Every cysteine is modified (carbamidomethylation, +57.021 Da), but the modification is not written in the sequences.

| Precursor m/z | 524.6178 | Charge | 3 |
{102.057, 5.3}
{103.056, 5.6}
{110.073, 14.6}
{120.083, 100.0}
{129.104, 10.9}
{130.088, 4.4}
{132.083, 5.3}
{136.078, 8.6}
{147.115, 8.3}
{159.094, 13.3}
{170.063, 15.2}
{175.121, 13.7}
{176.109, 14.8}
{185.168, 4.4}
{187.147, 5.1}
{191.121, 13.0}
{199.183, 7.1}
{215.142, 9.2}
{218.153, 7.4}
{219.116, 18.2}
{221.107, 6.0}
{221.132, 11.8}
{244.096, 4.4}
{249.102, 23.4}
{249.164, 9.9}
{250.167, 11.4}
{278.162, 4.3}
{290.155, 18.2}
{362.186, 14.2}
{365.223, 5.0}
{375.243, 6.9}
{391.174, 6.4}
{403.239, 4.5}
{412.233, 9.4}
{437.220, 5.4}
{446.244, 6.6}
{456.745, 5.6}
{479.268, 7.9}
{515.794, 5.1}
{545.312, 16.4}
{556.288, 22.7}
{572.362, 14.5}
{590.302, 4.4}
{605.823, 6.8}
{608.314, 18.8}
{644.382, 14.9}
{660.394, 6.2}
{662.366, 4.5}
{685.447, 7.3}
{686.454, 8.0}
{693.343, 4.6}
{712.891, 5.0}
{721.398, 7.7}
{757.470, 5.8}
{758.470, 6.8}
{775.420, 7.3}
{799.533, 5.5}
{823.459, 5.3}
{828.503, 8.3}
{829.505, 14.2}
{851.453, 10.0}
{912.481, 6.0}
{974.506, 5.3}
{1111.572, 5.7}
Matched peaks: 147.115 = y1+; 218.153 = y2+; 365.223 = y3+; 479.268 = y4+; 608.314 = y5+; 721.398 = y6+; 974.506 = y9+; 1111.572 = y10+; 556.288 = y10++; 605.823 = y11++; 662.366 = y12++; 712.891 = y13++; 851.453 = b8+; 129.104 = y1-H2O+; 130.088 = y1-NH3+; 590.302 = y5-H2O+; 221.132 = a2+; 823.459 = a8+; 102.057 = immonium E; 110.073 = immonium H; 120.083 = immonium F
Hits:
- FTLVHN[-17.0265]GVIENFAK, 0.70
Observed mass: 1570.832 Da

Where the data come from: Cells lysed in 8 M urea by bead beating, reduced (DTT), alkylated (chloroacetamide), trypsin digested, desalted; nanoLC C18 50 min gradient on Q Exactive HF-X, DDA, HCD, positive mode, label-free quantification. The digest was prepared with trypsin. Recorded with HCD fragmentation (instrument: Q Exactive HF-X).